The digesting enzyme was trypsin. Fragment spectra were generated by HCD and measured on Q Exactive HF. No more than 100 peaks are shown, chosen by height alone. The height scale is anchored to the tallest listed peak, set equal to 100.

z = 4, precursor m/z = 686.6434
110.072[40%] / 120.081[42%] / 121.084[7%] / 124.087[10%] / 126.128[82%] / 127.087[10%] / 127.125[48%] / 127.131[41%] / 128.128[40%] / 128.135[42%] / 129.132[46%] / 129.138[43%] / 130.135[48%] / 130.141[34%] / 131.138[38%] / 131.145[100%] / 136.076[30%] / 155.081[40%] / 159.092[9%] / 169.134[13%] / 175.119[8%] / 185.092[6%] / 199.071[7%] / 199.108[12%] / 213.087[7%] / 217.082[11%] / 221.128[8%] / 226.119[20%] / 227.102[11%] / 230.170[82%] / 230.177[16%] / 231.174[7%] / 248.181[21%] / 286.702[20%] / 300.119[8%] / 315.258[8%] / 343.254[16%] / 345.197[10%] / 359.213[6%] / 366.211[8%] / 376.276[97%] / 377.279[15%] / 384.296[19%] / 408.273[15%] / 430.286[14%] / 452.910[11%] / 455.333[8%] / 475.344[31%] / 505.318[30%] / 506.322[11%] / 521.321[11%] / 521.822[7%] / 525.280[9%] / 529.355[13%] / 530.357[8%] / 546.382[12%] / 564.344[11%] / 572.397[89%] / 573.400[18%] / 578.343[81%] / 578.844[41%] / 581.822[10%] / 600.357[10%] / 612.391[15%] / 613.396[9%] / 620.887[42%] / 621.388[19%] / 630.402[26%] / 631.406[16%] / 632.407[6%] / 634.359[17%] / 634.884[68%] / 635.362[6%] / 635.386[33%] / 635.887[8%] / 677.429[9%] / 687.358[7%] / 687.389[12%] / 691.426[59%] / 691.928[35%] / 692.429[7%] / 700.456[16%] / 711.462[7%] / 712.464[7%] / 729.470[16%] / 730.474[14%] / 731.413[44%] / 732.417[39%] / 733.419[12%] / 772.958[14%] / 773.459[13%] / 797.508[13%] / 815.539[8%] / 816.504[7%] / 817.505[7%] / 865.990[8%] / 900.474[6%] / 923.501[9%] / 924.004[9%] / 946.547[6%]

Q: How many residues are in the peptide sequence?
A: Length: 19 residues.

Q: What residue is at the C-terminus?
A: Lysine (K)

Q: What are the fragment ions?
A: 376.276 -> y1 +K(+229.16); 475.344 -> y2 +V; 572.397 -> y3 +P; 286.702 -> y3^2; 700.456 -> y5 +GA; 797.508 -> y6 +P; 345.197 -> b1 +(+229.16)-D; 815.539 -> b3 +LK(+229.16); 408.273 -> b3^2; 521.321 -> b5^2 +PE; 578.343 -> b6^2 +N; 634.884 -> b7^2 +I; 691.426 -> b8^2 +L; 772.958 -> b9^2 +Y; 865.990 -> b11^2 +AD; 923.501 -> b12^2 +D; 430.286 -> a2; 127.087 -> internal-PG-28; 155.081 -> internal-PG; 199.071 -> internal-DT-18; 199.108 -> internal-TP; 217.082 -> internal-DT; 226.119 -> internal-PGA; 227.102 -> internal-PE; 136.076 -> imm. Y; 230.170 -> tag ion; 126.128 -> reporter; 127.125 -> reporter; 127.131 -> reporter; 128.128 -> reporter; 128.135 -> reporter; 129.132 -> reporter; 129.138 -> reporter; 130.135 -> reporter; 130.141 -> reporter; 131.138 -> reporter; 131.145 -> reporter; 231.174 -> tag ion+i; 377.279 -> y1+i; 521.822 -> b5^2+i; 573.400 -> y3+i; 578.844 -> b6^2+i; 635.386 -> b7^2+i; 635.887 -> b7^2+2i; 691.928 -> b8^2+i; 692.429 -> b8^2+2i; 773.459 -> b9^2+i; 924.004 -> b12^2+i

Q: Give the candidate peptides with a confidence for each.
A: (+229.16)-DLK(+229.16)PENILYADDTPGAPVK(+229.16)
Match probability: 0.99

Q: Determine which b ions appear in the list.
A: b1, b3, b5, b6, b7, b8, b9, b11 and b12.